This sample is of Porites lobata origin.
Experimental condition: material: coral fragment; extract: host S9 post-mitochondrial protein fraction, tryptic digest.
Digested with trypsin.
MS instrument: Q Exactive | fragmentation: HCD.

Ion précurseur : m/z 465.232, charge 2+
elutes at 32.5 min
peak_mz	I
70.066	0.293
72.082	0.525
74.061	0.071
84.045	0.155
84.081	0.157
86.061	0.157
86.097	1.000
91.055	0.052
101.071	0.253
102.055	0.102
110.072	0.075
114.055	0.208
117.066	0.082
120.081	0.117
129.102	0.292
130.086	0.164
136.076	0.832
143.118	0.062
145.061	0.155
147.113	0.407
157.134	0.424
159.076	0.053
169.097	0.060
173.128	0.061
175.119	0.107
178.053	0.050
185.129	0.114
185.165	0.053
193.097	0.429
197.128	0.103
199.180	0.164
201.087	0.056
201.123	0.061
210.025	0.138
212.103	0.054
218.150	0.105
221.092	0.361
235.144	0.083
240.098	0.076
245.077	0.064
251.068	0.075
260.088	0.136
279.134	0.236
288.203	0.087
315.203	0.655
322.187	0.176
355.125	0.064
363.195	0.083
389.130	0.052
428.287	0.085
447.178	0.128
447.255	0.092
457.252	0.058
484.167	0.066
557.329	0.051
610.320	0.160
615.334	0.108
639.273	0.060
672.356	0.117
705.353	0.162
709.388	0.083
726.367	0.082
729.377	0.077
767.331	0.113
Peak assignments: 86.10 imm L/I, 315.20 y3, 147.11 y1, 70.07 imm P, 129.10 y1-H2O, 114.06 b1, 130.09 y1-NH3, 84.08 imm K-NH3, 86.06 a1, 84.05 imm E-H2O, 260.09 int(SGD), 672.36 y6, 218.15 y2, 102.06 imm E, 428.29 y4, 729.38 y7, 240.10 b3-H2O, 484.17 b5-H2O, 355.13 b4-H2O, 201.12 y2-NH3, 201.09 b2, 389.13 int(SGDE), 557.33 y5
Rank 1: (+42.01)-ASGDEIPAK (confidence 99%)
Formula: C39H64N10O16 | Calculated mass: 928.4502 Da | Matched intensity: 42% | Bond coverage: 8 of 8 | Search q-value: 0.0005 | Organism: Porites lobata